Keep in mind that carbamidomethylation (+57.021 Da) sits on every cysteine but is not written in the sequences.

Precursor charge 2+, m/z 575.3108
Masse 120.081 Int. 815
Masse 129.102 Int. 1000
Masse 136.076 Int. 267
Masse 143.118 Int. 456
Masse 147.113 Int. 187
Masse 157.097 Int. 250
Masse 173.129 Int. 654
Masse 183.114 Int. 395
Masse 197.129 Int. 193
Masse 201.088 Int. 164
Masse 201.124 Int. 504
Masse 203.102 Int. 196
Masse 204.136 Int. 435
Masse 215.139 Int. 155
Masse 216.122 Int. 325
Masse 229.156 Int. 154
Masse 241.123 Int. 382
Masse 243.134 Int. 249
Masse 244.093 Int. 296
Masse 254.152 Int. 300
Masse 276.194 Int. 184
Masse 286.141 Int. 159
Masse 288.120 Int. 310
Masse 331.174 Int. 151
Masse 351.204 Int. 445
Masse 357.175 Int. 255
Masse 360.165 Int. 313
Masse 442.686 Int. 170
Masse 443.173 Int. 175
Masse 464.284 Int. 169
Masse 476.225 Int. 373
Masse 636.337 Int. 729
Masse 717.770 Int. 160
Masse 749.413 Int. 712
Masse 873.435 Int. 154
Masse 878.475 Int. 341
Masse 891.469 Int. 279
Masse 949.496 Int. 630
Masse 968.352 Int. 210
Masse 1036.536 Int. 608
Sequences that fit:
* LSAELGDIFGK: confident
PTMs: none
Molecular formula: C52H84N12O17
Bonds covered: 9 of 10
Protein match: Protein S100 (icn, Q6XG62)
Residues: 39-49
Organism: Danio rerio
Precursor neutral mass: 1148.607 Da
Peaks accounted for: 147.113 is y1, 204.136 is y2, 351.204 is y3, 464.284 is y4, 636.337 is y6, 749.413 is y7, 878.475 is y8, 949.496 is y9, 1036.536 is y10, 201.124 is b2, 129.102 is y1-H2O, 183.114 is b2-H2O, 254.152 is b3-H2O, 173.129 is a2, 201.088 is int(AE), 215.139 is int(EL-CO), 243.134 is int(EL), 286.141 is int(LGD), 288.120 is int(SAE), 120.081 is immonium F

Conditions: The specimen is from Danio rerio. The sample: material: gut; genotype: wild type. The sample was digested using trypsin. The measurements used Orbitrap Exploris 480 as the mass spectrometer and HCD for fragmentation.